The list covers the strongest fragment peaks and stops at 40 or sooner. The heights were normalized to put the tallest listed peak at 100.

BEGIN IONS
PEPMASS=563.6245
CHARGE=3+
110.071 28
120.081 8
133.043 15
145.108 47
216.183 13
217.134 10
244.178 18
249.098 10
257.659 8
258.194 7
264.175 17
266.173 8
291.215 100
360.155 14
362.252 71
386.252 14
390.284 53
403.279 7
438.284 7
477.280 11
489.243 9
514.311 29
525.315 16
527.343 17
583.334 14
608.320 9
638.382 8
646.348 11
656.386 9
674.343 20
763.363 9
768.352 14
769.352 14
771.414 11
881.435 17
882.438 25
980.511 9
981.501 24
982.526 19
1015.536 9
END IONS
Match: [+144.1021]-LQQC[+57.0215]PFDEHVK[+144.1021] (prob. 99%)
PTMs: an iTRAQ 4-plex tag on the N-terminus, carbamidomethylation on C4 and an iTRAQ 4-plex tag on K11
Formula: C69[13C]6H117N19[15N]2O21S
Monoisotopic mass: 1687.8596 Da
Precursor error: -4.7 ppm
Explained intensity: 54%
Backbone bonds with an ion: 9 of 10
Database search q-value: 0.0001
Measured neutral mass: 1687.852 Da
Peptide ends: one end was not made by the enzyme
Assigned peaks:
  110.071 immonium H
  120.081 immonium F
  133.043 immonium C(cam)
  145.108 whole tag
  258.194 b1
  264.175 y3^2
  291.215 y1
  360.155 PFD internal
  386.252 b2
  390.284 y2
  514.311 b3
  527.343 y3
  646.348 a4
  656.386 y4
  674.343 b4
  771.414 y5
  1015.536 y7

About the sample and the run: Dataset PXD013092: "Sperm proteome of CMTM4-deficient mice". Sample origin: Mus musculus. The enzyme used for digestion was trypsin. The mass spectrometer was Q Exactive.